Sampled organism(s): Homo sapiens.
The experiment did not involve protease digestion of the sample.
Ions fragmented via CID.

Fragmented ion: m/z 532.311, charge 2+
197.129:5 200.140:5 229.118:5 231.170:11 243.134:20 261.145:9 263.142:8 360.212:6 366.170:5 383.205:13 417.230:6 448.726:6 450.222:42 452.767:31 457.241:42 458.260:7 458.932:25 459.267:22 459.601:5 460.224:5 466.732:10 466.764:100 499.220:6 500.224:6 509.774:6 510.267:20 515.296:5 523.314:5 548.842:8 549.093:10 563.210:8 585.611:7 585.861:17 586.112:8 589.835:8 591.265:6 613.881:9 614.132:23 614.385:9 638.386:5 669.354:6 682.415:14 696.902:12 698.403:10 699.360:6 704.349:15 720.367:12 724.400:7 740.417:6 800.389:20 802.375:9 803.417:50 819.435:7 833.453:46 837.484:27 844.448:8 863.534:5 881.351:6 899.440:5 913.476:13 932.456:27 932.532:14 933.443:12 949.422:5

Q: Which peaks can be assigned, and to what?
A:
- y2 +VL, 231.170
- y7, 863.534
- b6, 720.367
- b7 +L, 833.453
- b7^2, 417.230
- b8^2 +V, 466.764

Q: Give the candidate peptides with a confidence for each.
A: AESRYLLVL, 0.95
Probably mixed in: KMAEMLVEL [z=2] - y2 261.145, y3 360.212, b4 460.224, b5 591.265, b6 704.349, b7 803.417, b8 932.456